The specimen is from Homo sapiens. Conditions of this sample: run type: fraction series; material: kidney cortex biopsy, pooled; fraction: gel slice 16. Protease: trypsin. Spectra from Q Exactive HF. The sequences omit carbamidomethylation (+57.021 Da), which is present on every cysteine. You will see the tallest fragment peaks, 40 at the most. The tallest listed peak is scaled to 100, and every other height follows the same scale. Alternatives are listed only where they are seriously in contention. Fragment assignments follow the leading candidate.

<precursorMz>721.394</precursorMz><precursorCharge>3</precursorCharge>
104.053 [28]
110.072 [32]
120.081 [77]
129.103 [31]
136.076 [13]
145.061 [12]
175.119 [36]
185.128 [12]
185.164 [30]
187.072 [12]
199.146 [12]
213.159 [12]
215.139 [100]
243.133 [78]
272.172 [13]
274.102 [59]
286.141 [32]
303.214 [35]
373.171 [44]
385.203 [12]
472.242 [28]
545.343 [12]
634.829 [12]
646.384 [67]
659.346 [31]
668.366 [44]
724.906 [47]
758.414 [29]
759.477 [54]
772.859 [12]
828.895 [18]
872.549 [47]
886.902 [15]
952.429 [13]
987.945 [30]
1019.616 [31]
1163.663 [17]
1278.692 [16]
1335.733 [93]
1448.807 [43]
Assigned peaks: 120.081 = imm(F), 145.061 = int SG, 175.119 = y1+, 185.164 = int VI-CO, 187.072 = int GE, 199.146 = int VV, 213.159 = int VI, 215.139 = a2+, 243.133 = b2+, 274.102 = int ESG, 286.141 = int GEV, 303.214 = y2+, 373.171 = int SGEV, 545.343 = y4+, 646.384 = y5+, 668.366 = y12++, 724.906 = y13++, 759.477 = y6+, 872.549 = y7+, 1019.616 = y8+, 1163.663 = y10+, 1278.692 = y11+, 1335.733 = y12+, 1448.807 = y13+
Putative peptide: LESGEVVIGDGSFLITLEKR
How sure: 0.99
Elemental formula: C96H160N24O32
Bond coverage: 12 of 19
Protein: S-methylmethionine--homocysteine S-methyltransferase BHMT2 (BHMT2, Q9H2M3)
Location: 17-36
Protein's organism: Homo sapiens
Neutral mass: 2161.160 Da
Residues the ladder does not order: L1-E2, S3-V7, G11-S12, L17-E18